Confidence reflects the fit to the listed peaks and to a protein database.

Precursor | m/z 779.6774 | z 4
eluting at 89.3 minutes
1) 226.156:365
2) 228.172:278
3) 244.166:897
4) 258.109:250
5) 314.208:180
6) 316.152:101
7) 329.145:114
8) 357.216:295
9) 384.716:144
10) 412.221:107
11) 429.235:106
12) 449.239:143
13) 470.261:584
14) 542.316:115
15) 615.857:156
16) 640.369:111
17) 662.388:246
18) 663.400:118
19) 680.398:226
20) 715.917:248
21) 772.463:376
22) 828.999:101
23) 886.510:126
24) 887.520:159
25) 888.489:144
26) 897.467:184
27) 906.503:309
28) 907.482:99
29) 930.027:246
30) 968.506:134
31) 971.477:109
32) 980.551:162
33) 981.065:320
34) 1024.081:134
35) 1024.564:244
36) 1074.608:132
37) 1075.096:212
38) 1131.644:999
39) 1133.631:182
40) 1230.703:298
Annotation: y2 = 244.166, y4 = 470.261, y6 = 680.398, y8 = 906.503, y10 = 1131.644, y11 = 1230.703, y11^2+ = 615.857, y12^2+ = 715.917, y13^2+ = 772.463, y14^2+ = 828.999, y15^2+ = 886.510, y16^2+ = 930.027, y17^2+ = 980.551, y18^2+ = 1024.081, y19^2+ = 1074.608, b2 = 228.172, b3 = 357.216, b6 = 640.369, b7^2+ = 384.716, b8 = 897.467, b8^2+ = 449.239, b9 = 968.506, y2-H2O = 226.156, y6-H2O = 662.388, y8-H2O = 888.489, int. QE = 258.109, int. LK(+72.02) = 314.208, int. SDI = 316.152, int. QEA = 329.145, int. PSVQ = 412.221, int. SDIL = 429.235, int. DILK(+72.02) = 542.316
Candidates, best first:
1) VKEPSVQEATSTSDILK(+72.02)VPKPEPIPEPK	good
Modifications: lactylation on K17
Chemical formula: C139H231N33O47
Precursor mass error: +3.4 ppm
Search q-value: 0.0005
Source protein: Serine/arginine repetitive matrix protein 1 (SRRM1, Q8IYB3)
Position in protein: 230-257
Observed mass: 3114.680 Da
Residues whose order the peaks leave open: V1-K2, P4-V6, P19-K20, P21-E22, P23-I24, P25-E26, P27-K28

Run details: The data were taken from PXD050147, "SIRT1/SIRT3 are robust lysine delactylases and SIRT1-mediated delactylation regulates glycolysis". The sample was prepared from Homo sapiens. Enzyme used for proteolysis: trypsin. The measurements used Q Exactive HF as the mass spectrometer and HCD for fragmentation.